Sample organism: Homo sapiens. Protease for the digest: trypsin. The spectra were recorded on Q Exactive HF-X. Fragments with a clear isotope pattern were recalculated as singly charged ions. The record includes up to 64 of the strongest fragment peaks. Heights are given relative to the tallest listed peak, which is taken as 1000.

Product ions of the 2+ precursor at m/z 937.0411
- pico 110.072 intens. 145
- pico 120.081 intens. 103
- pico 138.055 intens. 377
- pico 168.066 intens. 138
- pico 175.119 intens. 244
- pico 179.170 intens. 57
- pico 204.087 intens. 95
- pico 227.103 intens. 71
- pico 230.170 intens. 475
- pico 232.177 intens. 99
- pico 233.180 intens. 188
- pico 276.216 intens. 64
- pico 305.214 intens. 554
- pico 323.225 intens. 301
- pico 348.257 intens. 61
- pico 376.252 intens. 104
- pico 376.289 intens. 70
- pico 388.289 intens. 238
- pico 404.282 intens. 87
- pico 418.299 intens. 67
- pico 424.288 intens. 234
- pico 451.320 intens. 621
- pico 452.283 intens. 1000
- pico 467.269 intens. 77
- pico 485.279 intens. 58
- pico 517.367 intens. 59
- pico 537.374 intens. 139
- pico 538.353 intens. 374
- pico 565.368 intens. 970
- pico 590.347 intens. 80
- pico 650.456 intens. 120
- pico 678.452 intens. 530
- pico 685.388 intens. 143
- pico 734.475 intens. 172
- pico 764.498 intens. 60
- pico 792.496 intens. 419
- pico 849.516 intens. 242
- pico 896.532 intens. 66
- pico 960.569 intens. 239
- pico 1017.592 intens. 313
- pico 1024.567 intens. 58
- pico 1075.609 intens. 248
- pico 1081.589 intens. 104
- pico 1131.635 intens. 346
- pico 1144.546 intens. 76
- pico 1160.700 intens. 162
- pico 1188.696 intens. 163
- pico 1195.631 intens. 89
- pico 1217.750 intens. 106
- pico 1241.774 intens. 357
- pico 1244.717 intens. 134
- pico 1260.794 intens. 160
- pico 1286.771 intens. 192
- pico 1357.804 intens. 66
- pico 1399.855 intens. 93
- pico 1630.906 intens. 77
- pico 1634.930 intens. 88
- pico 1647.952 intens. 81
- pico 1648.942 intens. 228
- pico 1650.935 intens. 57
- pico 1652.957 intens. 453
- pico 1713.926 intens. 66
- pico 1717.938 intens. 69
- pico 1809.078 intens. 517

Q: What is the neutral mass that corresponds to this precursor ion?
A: 1872.068 Da; that is (m/z − 1.00728) times 2.

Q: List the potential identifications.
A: (tmtpro)-FLINGPEIM(ox)SK(tmtpro) (prob. 99%)

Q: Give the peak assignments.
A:
452.283 b1
565.368 b2
451.320 y1
305.214 tag ion
678.452 b3
792.496 b4
538.353 y2
1131.635 y8-CH4SO
1017.592 y7-CH4SO
1075.609 b7
849.516 b5
960.569 y6-CH4SO
424.288 a1
734.475 y4-CH4SO
1188.696 b8
1160.700 a8
685.388 y3
537.374 a2
1244.717 y9-CH4SO
650.456 a3
1081.589 y7
120.081 immonium F
1195.631 y8
227.103 internal-PE
1357.804 y10-CH4SO
764.498 a4
1024.567 y6

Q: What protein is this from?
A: Transitional endoplasmic reticulum ATPase (VCP, P55072), residues 267 to 277.

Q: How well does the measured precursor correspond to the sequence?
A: Theoretical m/z 937.0411; mass error 0.0 ppm.